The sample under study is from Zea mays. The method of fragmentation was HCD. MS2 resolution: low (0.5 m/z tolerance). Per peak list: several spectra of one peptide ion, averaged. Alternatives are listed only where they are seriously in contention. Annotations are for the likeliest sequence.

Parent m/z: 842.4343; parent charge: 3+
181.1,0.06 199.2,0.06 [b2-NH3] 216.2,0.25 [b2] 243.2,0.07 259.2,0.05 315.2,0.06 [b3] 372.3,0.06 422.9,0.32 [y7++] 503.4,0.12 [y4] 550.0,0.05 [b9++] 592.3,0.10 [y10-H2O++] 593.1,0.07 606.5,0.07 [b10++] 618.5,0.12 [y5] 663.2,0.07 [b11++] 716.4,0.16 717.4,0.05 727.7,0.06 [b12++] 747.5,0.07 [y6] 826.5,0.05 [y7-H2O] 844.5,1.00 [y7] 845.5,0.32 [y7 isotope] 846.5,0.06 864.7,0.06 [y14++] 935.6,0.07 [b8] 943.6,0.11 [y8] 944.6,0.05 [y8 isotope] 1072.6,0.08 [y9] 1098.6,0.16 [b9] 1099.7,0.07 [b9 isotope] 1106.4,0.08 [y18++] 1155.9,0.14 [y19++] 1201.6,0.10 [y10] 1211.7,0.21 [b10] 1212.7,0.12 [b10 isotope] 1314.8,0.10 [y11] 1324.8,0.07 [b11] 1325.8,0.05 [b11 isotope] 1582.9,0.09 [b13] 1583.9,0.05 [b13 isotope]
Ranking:
- SQVEQLLHYILEEVPEDAERK (very strong)
Elemental formula: C111H177N29O38; Monoisotopic mass: 2524.2809 Da; Share of listed intensity explained: 88%; Backbone bonds with an ion: 13 of 20